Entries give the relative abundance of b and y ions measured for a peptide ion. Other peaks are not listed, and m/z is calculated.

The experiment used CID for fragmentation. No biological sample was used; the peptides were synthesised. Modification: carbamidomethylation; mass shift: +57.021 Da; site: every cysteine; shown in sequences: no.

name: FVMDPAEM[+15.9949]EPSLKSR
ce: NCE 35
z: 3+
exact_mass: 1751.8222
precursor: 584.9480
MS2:
175.119 ... 1 "y(1)"
247.144 ... 9 "b(2)"
252.169 ... 1 "y(4)^2"
262.151 ... 1 "y(2)"
344.211 ... 1 "y(6)^2"
378.185 ... 1 "b(3)"
390.246 ... 1 "y(3)"
482.250 ... 1 "y(8)^2"
493.212 ... 5 "b(4)"
546.771 ... 1 "y(9)^2"
590.264 ... 1 "b(5)"
590.362 ... 1 "y(5)"
630.816 ... 25 "y(11)^2"
661.301 ... 1 "b(6)"
687.415 ... 1 "y(6)"
688.330 ... 15 "y(12)^2"
746.347 ... 1 "b(13)^2"
753.850 ... 100 "y(13)^2"
789.863 ... 1 "b(14)^2"
790.344 ... 1 "b(7)"
803.384 ... 3 "y(14)^2"
816.457 ... 1 "y(7)"
963.493 ... 1 "y(8)"
1066.422 ... 1 "b(9)"
1092.535 ... 1 "y(9)"
1250.507 ... 1 "b(11)"
1260.625 ... 1 "y(11)"

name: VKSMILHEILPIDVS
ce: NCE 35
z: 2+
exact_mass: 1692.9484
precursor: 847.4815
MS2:
315.203 ... 1 "b(3)"
320.145 ... 1 "y(3)"
405.239 ... 1 "b(7)^2"
433.229 ... 1 "y(4)"
446.243 ... 1 "b(4)"
526.302 ... 1 "b(9)^2"
530.282 ... 30 "y(5)"
559.327 ... 1 "b(5)"
568.322 ... 1 "y(10)^2"
582.844 ... 2 "b(10)^2"
624.864 ... 1 "y(11)^2"
631.370 ... 3 "b(11)^2"
643.366 ... 8 "y(6)"
672.411 ... 3 "b(6)"
687.913 ... 16 "b(12)^2"
690.384 ... 1 "y(12)^2"
745.426 ... 43 "b(13)^2"
756.450 ... 1 "y(7)"
794.960 ... 100 "b(14)^2"
809.470 ... 4 "b(7)"
885.493 ... 1 "y(8)"
938.513 ... 2 "b(8)"
1022.552 ... 3 "y(9)"
1051.597 ... 15 "b(9)"
1135.636 ... 3 "y(10)"
1164.681 ... 69 "b(10)"
1248.720 ... 1 "y(11)"
1261.734 ... 1 "b(11)"
1374.818 ... 2 "b(12)"
1379.760 ... 1 "y(12)"
1466.792 ... 1 "y(13)"
1489.845 ... 1 "b(13)"

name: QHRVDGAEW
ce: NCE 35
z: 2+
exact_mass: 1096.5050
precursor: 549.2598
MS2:
205.097 ... 76 "y(1)"
266.125 ... 4 "b(2)"
318.664 ... 1 "b(5)^2"
334.140 ... 24 "y(2)"
347.175 ... 1 "b(6)^2"
382.694 ... 6 "b(7)^2"
405.177 ... 10 "y(3)"
422.226 ... 5 "b(3)"
447.215 ... 100 "b(8)^2"
462.198 ... 41 "y(4)"
485.230 ... 9 "y(8)^2"
521.294 ... 13 "b(4)"
577.225 ... 9 "y(5)"
636.321 ... 25 "b(5)"
676.294 ... 18 "y(6)"
693.343 ... 2 "b(6)"
764.380 ... 29 "b(7)"
832.395 ... 26 "y(7)"
893.422 ... 36 "b(8)"
969.454 ... 1 "y(8)"

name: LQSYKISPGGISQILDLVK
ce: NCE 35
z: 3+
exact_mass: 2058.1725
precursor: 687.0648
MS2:
242.150 ... 10 "b(2)"
246.181 ... 2 "y(2)"
294.192 ... 2 "y(5)^2"
329.182 ... 3 "b(3)"
359.265 ... 5 "y(3)"
367.216 ... 1 "b(6)^2"
410.732 ... 1 "b(7)^2"
414.763 ... 1 "y(7)^2"
458.279 ... 12 "y(8)^2"
459.258 ... 3 "b(8)^2"
474.292 ... 28 "y(4)"
487.769 ... 1 "b(9)^2"
492.245 ... 3 "b(4)"
514.821 ... 1 "y(9)^2"
516.280 ... 4 "b(10)^2"
543.332 ... 1 "y(10)^2"
572.822 ... 15 "b(11)^2"
587.376 ... 33 "y(5)"
616.338 ... 14 "b(12)^2"
620.340 ... 23 "b(5)"
620.369 ... 23 "y(12)^2"
663.885 ... 4 "y(13)^2"
680.367 ... 1 "b(13)^2"
700.460 ... 19 "y(6)"
720.427 ... 1 "y(14)^2"
733.424 ... 6 "b(6)"
736.909 ... 26 "b(14)^2"
784.475 ... 7 "y(15)^2"
793.451 ... 21 "b(15)^2"
820.456 ... 13 "b(7)"
828.519 ... 12 "y(7)"
850.965 ... 4 "b(16)^2"
866.006 ... 5 "y(16)^2"
907.507 ... 10 "b(17)^2"
909.522 ... 100 "y(17)^2"
915.551 ... 38 "y(8)"
917.509 ... 5 "b(8)"
957.041 ... 85 "b(18)^2"
973.552 ... 1 "y(18)^2"
974.531 ... 4 "b(9)"
1028.635 ... 2 "y(9)"
1031.552 ... 7 "b(10)"
1085.656 ... 1 "y(10)"
1142.678 ... 1 "y(11)"
1144.636 ... 9 "b(11)"
1231.668 ... 1 "b(12)"
1239.731 ... 1 "y(12)"
1326.763 ... 1 "y(13)"
1359.727 ... 1 "b(13)"
1439.847 ... 1 "y(14)"
1472.811 ... 1 "b(14)"
1585.895 ... 1 "b(15)"

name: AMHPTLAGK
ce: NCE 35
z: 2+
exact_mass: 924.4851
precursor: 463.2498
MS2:
147.113 ... 1 "y(1)"
203.085 ... 2 "b(2)"
204.134 ... 2 "y(2)"
219.102 ... 1 "b(4)^2"
245.155 ... 1 "y(5)^2"
275.171 ... 2 "y(3)"
293.682 ... 2 "y(6)^2"
326.168 ... 1 "b(6)^2"
340.144 ... 34 "b(3)"
361.686 ... 1 "b(7)^2"
362.211 ... 100 "y(7)^2"
388.255 ... 1 "y(4)"
390.197 ... 1 "b(8)^2"
427.731 ... 5 "y(8)^2"
437.197 ... 1 "b(4)"
489.303 ... 2 "y(5)"
538.244 ... 1 "b(5)"
586.356 ... 68 "y(6)"
651.328 ... 1 "b(6)"
722.365 ... 3 "b(7)"
723.415 ... 14 "y(7)"
779.387 ... 3 "b(8)"
854.455 ... 1 "y(8)"

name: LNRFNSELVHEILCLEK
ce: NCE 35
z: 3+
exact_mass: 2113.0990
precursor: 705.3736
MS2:
228.134 ... 1 "b(2)"
266.156 ... 1 "b(4)^2"
275.139 ... 2 "y(4)^2"
276.155 ... 8 "y(2)"
323.177 ... 1 "b(5)^2"
366.693 ... 3 "b(6)^2"
384.235 ... 4 "b(3)"
388.223 ... 2 "y(6)^2"
389.239 ... 7 "y(3)"
431.214 ... 4 "b(7)^2"
521.273 ... 88 "y(8)^2"
531.304 ... 6 "b(4)"
537.291 ... 5 "b(9)^2"
549.270 ... 23 "y(4)"
570.808 ... 24 "y(9)^2"
605.820 ... 59 "b(10)^2"
627.350 ... 18 "y(10)^2"
645.347 ... 18 "b(5)"
662.354 ... 47 "y(5)"
670.341 ... 100 "b(11)^2"
691.871 ... 6 "y(11)^2"
726.883 ... 58 "b(12)^2"
732.379 ... 8 "b(6)"
735.387 ... 5 "y(12)^2"
775.438 ... 53 "y(6)"
783.425 ... 50 "b(13)^2"
792.409 ... 12 "y(13)^2"
861.421 ... 32 "b(7)"
863.441 ... 44 "b(14)^2"
865.943 ... 9 "y(14)^2"
904.481 ... 82 "y(7)"
919.983 ... 18 "b(15)^2"
943.993 ... 9 "y(15)^2"
974.505 ... 36 "b(8)"
984.504 ... 70 "b(16)^2"
1041.540 ... 57 "y(8)"
1073.574 ... 88 "b(9)"
1140.608 ... 7 "y(9)"
1210.633 ... 4 "b(10)"
1253.692 ... 3 "y(10)"
1339.675 ... 1 "b(11)"
1382.735 ... 2 "y(11)"
1452.759 ... 1 "b(12)"
1469.767 ... 1 "y(12)"
1565.844 ... 1 "b(13)"

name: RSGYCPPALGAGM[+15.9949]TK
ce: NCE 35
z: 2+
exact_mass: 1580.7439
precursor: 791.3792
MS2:
244.140 ... 2 "b(2)"
248.160 ... 6 "y(2)"
301.162 ... 2 "b(3)"
347.184 ... 1 "y(7)^2"
395.196 ... 6 "y(3)"
431.229 ... 3 "y(9)^2"
445.203 ... 2 "b(8)^2"
452.217 ... 14 "y(4)"
464.225 ... 15 "b(4)"
479.755 ... 2 "y(10)^2"
501.745 ... 4 "b(9)^2"
523.254 ... 10 "y(5)"
530.256 ... 17 "b(10)^2"
559.770 ... 1 "y(11)^2"
565.774 ... 8 "b(11)^2"
580.276 ... 39 "y(6)"
594.285 ... 25 "b(12)^2"
624.256 ... 100 "b(5)"
641.302 ... 4 "y(12)^2"
667.803 ... 22 "b(13)^2"
693.360 ... 24 "y(7)"
713.329 ... 5 "y(14)^2"
718.326 ... 11 "b(14)^2"
721.309 ... 15 "b(6)"
764.397 ... 20 "y(8)"
818.361 ... 4 "b(7)"
861.450 ... 20 "y(9)"
889.398 ... 50 "b(8)"
958.503 ... 72 "y(10)"
1002.483 ... 94 "b(9)"
1059.504 ... 31 "b(10)"
1118.533 ... 7 "y(11)"
1130.541 ... 49 "b(11)"
1187.563 ... 29 "b(12)"
1281.597 ... 1 "y(12)"
1334.598 ... 16 "b(13)"
1338.618 ... 3 "y(13)"
1425.650 ... 4 "y(14)"
1435.646 ... 10 "b(14)"